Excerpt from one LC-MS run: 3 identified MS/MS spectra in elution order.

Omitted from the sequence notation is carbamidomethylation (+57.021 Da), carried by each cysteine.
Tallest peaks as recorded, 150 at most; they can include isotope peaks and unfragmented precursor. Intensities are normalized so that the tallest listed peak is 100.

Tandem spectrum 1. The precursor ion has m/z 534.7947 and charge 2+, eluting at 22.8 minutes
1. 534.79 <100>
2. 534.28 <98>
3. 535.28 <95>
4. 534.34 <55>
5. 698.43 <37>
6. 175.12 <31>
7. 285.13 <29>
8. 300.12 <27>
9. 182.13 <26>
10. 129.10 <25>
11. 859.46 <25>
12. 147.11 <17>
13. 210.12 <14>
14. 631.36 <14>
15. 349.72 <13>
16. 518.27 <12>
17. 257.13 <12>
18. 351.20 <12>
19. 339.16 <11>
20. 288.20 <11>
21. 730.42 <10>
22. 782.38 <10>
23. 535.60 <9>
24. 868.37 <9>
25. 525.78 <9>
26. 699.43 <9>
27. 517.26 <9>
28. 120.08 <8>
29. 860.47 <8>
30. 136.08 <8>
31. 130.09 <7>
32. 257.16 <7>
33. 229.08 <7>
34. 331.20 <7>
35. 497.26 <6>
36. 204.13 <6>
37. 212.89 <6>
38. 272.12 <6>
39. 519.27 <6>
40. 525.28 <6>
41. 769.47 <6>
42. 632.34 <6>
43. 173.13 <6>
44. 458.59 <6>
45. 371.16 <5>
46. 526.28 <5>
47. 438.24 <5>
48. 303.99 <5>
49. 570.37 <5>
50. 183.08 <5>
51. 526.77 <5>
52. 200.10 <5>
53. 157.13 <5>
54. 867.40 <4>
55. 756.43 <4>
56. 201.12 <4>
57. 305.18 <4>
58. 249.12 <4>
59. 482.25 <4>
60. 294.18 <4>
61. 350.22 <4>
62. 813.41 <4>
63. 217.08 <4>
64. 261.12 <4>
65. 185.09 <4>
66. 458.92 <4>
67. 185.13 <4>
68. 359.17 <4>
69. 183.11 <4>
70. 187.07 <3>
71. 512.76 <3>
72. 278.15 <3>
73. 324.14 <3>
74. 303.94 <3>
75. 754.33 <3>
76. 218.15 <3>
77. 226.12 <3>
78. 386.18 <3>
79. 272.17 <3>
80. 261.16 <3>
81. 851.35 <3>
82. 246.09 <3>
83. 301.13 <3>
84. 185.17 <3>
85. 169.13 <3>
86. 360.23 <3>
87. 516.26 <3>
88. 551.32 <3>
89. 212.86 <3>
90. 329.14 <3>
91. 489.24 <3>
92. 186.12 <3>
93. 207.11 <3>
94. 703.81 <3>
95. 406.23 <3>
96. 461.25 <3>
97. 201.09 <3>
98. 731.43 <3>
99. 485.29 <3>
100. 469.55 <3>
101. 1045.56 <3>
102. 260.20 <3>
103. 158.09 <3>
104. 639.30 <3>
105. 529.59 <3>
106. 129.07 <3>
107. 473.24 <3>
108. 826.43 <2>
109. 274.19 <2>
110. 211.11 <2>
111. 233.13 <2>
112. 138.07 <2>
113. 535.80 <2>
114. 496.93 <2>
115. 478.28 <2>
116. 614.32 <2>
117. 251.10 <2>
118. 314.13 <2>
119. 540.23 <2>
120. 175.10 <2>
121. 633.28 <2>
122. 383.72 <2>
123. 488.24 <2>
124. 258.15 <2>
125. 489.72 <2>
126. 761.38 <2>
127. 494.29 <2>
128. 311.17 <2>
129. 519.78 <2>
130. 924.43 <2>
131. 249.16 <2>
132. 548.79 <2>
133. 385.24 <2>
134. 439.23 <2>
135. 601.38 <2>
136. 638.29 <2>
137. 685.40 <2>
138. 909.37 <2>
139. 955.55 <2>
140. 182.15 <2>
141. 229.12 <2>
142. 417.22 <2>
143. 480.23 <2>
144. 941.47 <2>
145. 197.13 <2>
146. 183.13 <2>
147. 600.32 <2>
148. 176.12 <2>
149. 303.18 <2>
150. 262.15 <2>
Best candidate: (+42.01)-ADAAPQLGKR
ID confidence: confident
Explained intensity: 14% | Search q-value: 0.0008 | Protein match: m7GpppX diphosphatase (DCPS, Q96C86) | Measured neutral mass: 1067.575 Da | Order taken from the database: Q6-L7, G8-K9
Fragment annotation:
m/z 158.09: y1-NH3
m/z 175.12: y1
m/z 176.12: y1 M+1
m/z 201.09: a2
m/z 229.08: b2
m/z 272.12: a3
m/z 300.12: b3
m/z 349.72: y6^2
m/z 350.22: y6^2 M+1
m/z 360.23: y3
m/z 371.16: b4
m/z 385.24: y7^2
m/z 439.23: b9-NH3^2
m/z 478.28: y9^2
m/z 601.38: y5
m/z 698.43: y6
m/z 699.43: y6 M+1
m/z 769.47: y7

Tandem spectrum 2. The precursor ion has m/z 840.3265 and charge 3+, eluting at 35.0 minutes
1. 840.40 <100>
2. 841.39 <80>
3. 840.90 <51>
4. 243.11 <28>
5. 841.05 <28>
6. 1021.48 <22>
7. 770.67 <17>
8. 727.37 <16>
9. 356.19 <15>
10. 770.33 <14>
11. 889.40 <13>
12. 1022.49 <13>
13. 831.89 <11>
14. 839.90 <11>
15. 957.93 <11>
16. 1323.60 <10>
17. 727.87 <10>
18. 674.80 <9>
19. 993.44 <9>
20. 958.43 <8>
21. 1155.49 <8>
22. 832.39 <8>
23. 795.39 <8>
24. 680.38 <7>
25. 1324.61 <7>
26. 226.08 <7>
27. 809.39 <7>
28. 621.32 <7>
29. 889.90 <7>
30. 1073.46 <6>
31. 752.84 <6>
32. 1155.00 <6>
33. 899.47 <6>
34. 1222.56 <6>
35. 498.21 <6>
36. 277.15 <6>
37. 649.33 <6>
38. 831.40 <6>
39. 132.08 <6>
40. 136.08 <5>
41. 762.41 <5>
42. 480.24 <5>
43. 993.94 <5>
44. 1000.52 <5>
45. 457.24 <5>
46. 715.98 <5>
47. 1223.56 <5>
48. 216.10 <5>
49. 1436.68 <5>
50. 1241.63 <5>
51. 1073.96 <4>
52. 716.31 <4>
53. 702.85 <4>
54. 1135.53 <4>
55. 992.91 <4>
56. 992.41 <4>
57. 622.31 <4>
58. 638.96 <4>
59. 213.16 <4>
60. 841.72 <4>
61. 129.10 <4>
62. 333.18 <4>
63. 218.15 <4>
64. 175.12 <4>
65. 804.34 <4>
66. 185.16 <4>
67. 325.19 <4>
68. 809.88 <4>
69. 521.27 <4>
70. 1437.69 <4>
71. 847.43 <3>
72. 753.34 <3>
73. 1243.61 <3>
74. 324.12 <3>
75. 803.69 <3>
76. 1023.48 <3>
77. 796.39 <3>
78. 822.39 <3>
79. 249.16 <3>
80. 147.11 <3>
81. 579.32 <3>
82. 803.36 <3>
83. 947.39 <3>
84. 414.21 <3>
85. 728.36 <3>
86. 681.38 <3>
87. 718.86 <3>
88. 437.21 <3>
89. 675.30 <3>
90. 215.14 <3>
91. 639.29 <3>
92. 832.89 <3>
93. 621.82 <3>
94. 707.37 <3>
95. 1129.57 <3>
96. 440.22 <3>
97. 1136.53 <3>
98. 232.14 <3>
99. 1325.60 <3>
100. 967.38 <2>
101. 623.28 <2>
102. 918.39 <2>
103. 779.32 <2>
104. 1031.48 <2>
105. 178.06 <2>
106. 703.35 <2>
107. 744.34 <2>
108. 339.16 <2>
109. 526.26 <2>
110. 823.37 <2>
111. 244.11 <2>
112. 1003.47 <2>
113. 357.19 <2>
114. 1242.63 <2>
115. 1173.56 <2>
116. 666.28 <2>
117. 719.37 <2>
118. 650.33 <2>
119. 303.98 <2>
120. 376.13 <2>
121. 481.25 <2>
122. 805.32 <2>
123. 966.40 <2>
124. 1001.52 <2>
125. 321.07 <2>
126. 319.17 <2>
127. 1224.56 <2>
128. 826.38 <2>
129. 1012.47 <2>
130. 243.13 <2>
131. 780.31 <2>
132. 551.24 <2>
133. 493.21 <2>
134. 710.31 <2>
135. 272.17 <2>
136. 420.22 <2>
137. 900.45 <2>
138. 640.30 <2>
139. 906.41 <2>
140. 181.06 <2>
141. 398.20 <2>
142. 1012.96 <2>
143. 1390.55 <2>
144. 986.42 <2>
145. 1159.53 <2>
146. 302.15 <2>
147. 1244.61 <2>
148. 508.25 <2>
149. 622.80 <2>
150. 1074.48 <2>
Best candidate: SQCCPGFYESGEMCVPHCADK
ID confidence: fairly confident
Explained intensity: 4% | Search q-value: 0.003 | Protein match: Multiple epidermal growth factor-like domains protein 10 (MEGF10, Q96KG7) | Measured neutral mass: 2517.958 Da | Order taken from the database: S1-Q2, P5-E9, S10-M13, C14-H17, A19-D20
Fragment annotation:
m/z 129.10: y1-H2O
m/z 136.08: imm(Y)
m/z 147.11: y1
m/z 216.10: b2
m/z 333.18: y3
m/z 376.13: b3
m/z 493.21: y4
m/z 986.42: y8
m/z 992.41: y17^2
m/z 992.91: y17^2 M+1
m/z 1390.55: y12

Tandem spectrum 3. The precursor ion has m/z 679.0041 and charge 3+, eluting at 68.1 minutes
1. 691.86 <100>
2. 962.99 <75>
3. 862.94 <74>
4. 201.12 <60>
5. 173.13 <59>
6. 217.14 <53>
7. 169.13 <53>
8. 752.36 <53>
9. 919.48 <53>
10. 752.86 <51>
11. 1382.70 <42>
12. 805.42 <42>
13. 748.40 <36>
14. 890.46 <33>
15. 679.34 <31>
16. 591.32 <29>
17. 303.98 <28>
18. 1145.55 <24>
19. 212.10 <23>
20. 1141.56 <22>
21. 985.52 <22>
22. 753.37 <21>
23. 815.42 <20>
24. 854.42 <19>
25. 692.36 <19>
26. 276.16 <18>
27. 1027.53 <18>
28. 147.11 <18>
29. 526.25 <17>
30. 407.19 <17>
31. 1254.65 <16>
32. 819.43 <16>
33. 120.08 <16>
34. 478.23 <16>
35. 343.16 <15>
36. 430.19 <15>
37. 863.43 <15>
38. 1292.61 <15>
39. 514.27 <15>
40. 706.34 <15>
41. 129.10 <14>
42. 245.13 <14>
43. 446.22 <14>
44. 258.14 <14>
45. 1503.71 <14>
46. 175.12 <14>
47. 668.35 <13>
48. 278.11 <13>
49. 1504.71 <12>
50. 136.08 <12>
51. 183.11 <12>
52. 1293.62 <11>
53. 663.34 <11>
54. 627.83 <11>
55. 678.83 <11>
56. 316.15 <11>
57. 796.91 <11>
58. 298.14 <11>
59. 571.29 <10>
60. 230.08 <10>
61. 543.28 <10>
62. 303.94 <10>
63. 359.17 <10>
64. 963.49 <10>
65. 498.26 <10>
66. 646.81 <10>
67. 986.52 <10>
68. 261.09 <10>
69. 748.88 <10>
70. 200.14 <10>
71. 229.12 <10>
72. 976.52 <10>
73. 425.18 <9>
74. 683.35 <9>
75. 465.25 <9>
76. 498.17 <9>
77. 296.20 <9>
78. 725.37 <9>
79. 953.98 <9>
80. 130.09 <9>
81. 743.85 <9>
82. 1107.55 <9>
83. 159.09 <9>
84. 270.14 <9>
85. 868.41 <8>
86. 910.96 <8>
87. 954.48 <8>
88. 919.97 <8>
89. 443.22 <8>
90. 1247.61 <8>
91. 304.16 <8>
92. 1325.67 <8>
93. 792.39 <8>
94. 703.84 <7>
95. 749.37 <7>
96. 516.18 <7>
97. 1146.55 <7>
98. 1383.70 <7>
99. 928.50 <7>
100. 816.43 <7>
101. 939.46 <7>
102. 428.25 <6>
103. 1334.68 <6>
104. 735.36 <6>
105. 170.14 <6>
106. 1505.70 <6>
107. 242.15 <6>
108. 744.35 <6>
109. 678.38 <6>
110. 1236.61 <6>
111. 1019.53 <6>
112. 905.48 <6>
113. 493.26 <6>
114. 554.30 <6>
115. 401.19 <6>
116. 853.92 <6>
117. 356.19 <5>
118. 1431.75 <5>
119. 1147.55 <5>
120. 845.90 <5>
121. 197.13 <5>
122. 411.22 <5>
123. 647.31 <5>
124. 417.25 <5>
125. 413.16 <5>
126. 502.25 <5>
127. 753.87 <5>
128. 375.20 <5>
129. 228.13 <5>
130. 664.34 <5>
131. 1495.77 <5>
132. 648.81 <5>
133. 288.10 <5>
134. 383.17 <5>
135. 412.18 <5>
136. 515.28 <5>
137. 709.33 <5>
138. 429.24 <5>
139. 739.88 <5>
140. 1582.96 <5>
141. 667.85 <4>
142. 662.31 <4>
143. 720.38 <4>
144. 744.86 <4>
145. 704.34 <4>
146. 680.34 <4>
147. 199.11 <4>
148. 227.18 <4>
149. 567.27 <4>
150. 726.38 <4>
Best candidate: LMSSLPNFCGIFNHLER
ID confidence: confident
Explained intensity: 22% | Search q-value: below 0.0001 | Protein match: KH domain-containing RNA-binding protein QKI (QKI, Q96PU8) | Measured neutral mass: 2033.990 Da | Order taken from the database: L1-M2, S3-L5
Fragment annotation:
m/z 120.08: imm(F)
m/z 175.12: y1
m/z 217.14: a2
m/z 245.13: b2
m/z 304.16: y2
m/z 401.19: b4-H2O
m/z 417.25: y3
m/z 514.27: b5-H2O
m/z 554.30: y4
m/z 646.81: y10^2
m/z 647.31: y10^2 M+1
m/z 668.35: y5
m/z 703.84: y11^2
m/z 704.34: y11^2 M+1
m/z 725.37: b7-H2O
m/z 726.38: b7-H2O M+1
m/z 743.85: y12-NH3^2
m/z 744.35: y12-NH3^2 M+1
m/z 752.36: y12^2
m/z 752.86: y12^2 M+1
m/z 815.42: y6
m/z 816.43: y6 M+1
m/z 928.50: y7
m/z 985.52: y8
m/z 986.52: y8 M+1
m/z 1145.55: y9
m/z 1146.55: y9 M+1
m/z 1147.55: y9 M+2
m/z 1292.61: y10
m/z 1293.62: y10 M+1
m/z 1503.71: y12
m/z 1504.71: y12 M+1
m/z 1505.70: y12 M+2

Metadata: The origin of the sample is Homo sapiens. The sample: run type: blank. Peptides were generated by digestion with trypsin. For these measurements the instrument was Q Exactive HF and fragmentation was done by HCD.